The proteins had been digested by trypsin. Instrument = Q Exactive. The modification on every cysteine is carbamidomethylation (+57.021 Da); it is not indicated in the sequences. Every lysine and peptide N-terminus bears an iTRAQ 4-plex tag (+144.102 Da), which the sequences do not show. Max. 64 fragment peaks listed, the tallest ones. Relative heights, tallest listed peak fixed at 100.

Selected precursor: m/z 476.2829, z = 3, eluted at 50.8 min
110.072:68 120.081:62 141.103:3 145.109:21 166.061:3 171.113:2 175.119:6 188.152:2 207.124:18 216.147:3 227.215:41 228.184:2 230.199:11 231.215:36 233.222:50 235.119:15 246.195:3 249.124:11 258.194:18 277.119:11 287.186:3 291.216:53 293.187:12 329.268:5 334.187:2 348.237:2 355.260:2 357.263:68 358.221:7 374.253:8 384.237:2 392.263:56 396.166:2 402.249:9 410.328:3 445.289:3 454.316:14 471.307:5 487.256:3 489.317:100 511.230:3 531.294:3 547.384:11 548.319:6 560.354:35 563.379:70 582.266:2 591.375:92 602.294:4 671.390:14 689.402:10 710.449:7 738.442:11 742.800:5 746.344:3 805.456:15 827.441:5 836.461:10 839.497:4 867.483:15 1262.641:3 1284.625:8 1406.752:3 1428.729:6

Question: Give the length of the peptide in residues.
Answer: Residues: 10.

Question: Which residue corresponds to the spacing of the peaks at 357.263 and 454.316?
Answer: The observed gap, 97.053, agrees with the residue mass of proline (P), 97.053.

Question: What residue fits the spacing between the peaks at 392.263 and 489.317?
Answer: The interval measures 97.054 and matches proline (P), residue mass 97.053.

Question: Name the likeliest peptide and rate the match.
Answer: LVPHFEAPTK (confidence 99%)

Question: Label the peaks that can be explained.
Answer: imm. H (110.072) | imm. F (120.081) | tag ion (145.109) | int PH-CO (207.124) | a1 (230.199) | int PH (235.119) | int FE-CO (249.124) | b1 (258.194) | int FE (277.119) | b4-H2O++ (287.186) | y1 (291.216) | a2 (329.268) | int VPH (334.187) | b2 (357.263) | y2-H2O (374.253) | y2 (392.263) | b3 (454.316) | y3-H2O (471.307) | y3 (489.317) | int PHFE (511.230) | y4 (560.354) | a4 (563.379) | int PHFEA (582.266) | b4 (591.375) | y5-H2O (671.390) | y5 (689.402) | a5 (710.449) | b5 (738.442) | y6 (836.461) | a6 (839.497) | b6 (867.483)

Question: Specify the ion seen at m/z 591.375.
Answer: m/z: 591.375 | Ion: b4 | Description: the first 4 residues (LVPH), charge 1+

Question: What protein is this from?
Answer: Glutamine synthetase (glnA, P25821), residues 326 to 335; number of other genes with the same peptide: 1.

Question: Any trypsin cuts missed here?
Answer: Missed cleavages: none.